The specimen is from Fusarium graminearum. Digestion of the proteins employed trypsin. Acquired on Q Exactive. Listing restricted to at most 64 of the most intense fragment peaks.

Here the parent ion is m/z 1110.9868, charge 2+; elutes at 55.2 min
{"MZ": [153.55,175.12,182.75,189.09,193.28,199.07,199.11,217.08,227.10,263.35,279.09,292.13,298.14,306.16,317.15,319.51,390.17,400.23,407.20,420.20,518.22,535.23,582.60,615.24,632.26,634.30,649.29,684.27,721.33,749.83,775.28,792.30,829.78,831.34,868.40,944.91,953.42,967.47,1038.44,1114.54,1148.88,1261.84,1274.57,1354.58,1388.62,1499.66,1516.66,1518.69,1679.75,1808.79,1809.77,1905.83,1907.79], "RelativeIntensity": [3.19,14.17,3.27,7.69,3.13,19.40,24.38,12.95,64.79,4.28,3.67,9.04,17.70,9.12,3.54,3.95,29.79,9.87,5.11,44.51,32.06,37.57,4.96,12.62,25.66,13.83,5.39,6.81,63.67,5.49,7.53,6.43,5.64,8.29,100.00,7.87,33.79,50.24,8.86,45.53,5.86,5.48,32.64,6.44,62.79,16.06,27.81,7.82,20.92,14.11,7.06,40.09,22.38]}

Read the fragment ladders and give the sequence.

Precursor (2+) at m/z 1110.9868: neutral mass 2219.959 Da.

y ladder as read from the C-terminus, with water plus a proton (19.018) as the base:
y1 175.12: +156.10 = R
y2 306.16: +131.04 = M
y3 420.20: +114.04 = N
y4 535.23: +115.03 = D
y5 634.30: +99.07 = V
y6 721.33: +87.03 = S
y7 868.40: +147.07 = F
y8 967.47: +99.07 = V
y9 1114.54: +147.07 = F
y10 1274.57: +160.03 = C(+57.02)
y11 1388.62: +114.05 = N
y12 1516.66: +128.04 = Q
y? 1905.83: +389.17 = residues not identified by this step
MH+ exceeds the last y ion by 315.14, corresponding to maybe E + W; order not shown

That gives <315.14><389.17>QNC(cam)FVFSVDNMR; these steps do not settle the rest.

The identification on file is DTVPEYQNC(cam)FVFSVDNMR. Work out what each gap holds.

The gap of 315.14 is DTV, calculated 315.143.
The gap of 389.17 is PEY, calculated 389.159.
Calculated mass 2219.962 Da; observed 2219.959 Da.

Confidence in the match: 0.99
Fragment matches: {"y1 +R": 175.12, "y2 +M": 306.16, "y3 +N": 420.20, "y4 +D": 535.23, "y5 +V": 634.30, "y6 +S": 721.33, "y7 +F": 868.40, "y8 +V": 967.47, "y9 +F": 1114.54, "y10 +C(cam)": 1274.57, "y11 +N": 1388.62, "y12 +Q": 1516.66, "y13 +Y": 1679.75, "y14 +E": 1808.79, "y15 +P": 1905.83, "y15^2": 953.42, "b2 +DT": 217.08, "y12-NH3": 1499.66, "y12-H2O^2": 749.83, "y15-NH3^2": 944.91, "b2-H2O": 199.07, "b3-H2O": 298.14, "a2": 189.09, "int(PE-CO)": 199.11, "int(PE)": 227.10, "int(YQ)": 292.13, "int(PEY)": 390.17, "int(PEYQ)": 518.22, "int(PEYQNC(cam))": 792.30}